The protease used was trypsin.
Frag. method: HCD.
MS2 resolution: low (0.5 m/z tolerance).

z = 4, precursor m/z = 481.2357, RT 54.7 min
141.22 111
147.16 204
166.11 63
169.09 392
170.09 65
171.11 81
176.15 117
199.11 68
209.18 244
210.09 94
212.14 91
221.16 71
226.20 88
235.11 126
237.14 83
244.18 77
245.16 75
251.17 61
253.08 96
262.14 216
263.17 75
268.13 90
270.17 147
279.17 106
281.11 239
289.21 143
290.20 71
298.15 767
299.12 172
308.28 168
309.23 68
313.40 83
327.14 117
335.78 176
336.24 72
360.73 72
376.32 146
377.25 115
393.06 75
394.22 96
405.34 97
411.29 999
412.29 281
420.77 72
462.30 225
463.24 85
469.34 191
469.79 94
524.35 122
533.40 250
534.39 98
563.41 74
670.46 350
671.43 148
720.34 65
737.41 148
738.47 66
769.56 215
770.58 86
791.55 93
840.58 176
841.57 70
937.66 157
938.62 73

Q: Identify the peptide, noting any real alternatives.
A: {"C(+57.02)HLPNDFTPAVHASLDK": "99%"}

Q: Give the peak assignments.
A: 147.16 (y1) | 244.18 (y2-H2O) | 262.14 (y2) | 270.17 (a2) | 298.15 (b2) | 335.78 (y6++) | 411.29 (b3) | 412.29 (b3 iso1) | 420.77 (y8++) | 462.30 (y4) | 463.24 (y4 iso1) | 469.34 (y9++) | 533.40 (y5) | 534.39 (y5 iso1) | 670.46 (y6) | 671.43 (y6 iso1) | 720.34 (b6-NH3) | 737.41 (b6) | 738.47 (b6 iso1) | 769.56 (y7) | 770.58 (y7 iso1) | 840.58 (y8) | 841.57 (y8 iso1) | 937.66 (y9) | 938.62 (y9 iso1)

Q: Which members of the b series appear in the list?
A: b2, b3 and b6.

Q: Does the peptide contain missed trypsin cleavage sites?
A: Missed sites: 0.

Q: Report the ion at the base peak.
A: The peak at m/z 411.29 is the ion b3, which here means the first 3 residues (CHL), charge 1+.

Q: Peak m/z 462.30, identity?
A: Peak m/z 462.30 -> y4: the last 4 residues (SLDK), charge 1+.